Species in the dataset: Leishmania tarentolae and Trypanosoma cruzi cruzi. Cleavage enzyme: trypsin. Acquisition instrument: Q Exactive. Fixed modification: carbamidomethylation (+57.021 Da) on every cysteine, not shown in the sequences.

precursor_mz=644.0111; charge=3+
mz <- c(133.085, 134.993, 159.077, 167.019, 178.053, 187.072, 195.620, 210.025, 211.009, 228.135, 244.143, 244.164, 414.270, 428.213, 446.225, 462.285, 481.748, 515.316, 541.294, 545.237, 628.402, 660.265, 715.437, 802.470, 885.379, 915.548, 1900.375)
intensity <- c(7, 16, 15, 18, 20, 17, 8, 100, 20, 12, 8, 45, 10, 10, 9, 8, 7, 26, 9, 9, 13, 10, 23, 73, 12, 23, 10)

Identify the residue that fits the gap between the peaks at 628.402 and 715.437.
The step is 87.035; serine (S) has residue mass 87.032 and matches it.

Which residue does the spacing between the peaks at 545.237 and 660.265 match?
The separation is 115.028, consistent with aspartate (D) at residue mass 115.027.

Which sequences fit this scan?
1. DALNMDLELISSITGLPK (confidence 0.99)

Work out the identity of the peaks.
159.08 a2 | 187.07 b2 | 228.14 int. LN | 244.16 y2 | 414.27 y4 | 515.32 y5 | 545.24 b5 | 628.40 y6 | 660.27 b6 | 715.44 y7 | 802.47 y8 | 885.38 b8-NH3 | 915.55 y9

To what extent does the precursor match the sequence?
m/z calculated: 644.0116. Resulting error: -0.7 ppm.

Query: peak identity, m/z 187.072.
At m/z 187.072: b2, corresponding to the first 2 residues (DA), charge 1+.